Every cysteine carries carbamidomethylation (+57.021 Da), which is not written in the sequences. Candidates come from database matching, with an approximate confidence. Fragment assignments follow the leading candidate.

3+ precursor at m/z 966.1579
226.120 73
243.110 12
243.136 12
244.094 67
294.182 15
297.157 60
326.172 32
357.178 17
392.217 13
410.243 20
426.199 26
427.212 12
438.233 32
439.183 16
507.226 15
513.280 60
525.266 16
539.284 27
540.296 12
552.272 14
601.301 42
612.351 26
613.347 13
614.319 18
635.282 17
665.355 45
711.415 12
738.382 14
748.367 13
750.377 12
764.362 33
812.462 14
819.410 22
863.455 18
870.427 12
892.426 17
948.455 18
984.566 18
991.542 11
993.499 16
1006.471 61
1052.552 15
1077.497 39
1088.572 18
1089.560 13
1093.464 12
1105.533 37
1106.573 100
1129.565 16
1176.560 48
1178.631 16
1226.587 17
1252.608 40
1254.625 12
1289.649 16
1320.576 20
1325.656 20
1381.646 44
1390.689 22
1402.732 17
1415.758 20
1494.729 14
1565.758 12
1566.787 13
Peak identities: 294.182 -> y2; 438.233 -> y4; 601.301 -> y5; 764.362 -> y6; 892.426 -> y7; 1006.471 -> y8; 1105.533 -> y9; 1252.608 -> y10; 1381.646 -> y11; 1494.729 -> y12; 1565.758 -> y13; 539.284 -> b5; 993.499 -> b9; 1106.573 -> b10; 1402.732 -> b13; 226.120 -> b2-18; 1088.572 -> b10-18; 1089.560 -> b10-17; 297.157 -> internal PQA; 410.243 -> internal LPQA; 439.183 -> internal PPDE; 552.272 -> internal PPDEL; 665.355 -> internal PPDELL
Proposed sequence: DKPTPPDELLPQAIEFVNQYYGSFK
Posterior probability: 0.99
Other possibilities: none close
Calculated mass: 2895.4331 Da | Precursor error: +6.5 ppm | Intensity explained: 48% | Precursor neutral mass: 2895.452 Da | Stretches of unproven order: D1-P5, P6-L9, P11-Q12, G22-S23, F24-K25

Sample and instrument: Organism(s): Homo sapiens. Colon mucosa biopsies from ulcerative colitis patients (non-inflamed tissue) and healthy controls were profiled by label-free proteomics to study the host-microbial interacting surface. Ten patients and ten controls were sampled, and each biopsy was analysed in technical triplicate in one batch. Sample conditions: material: colon mucosa biopsy (sigmoid); clinical group: ulcerative colitis (non-inflamed tissue); method: nanoLC C18, Q Exactive Plus, positive DDA, label-free. The protease used was trypsin. Fragment ions were generated by HCD.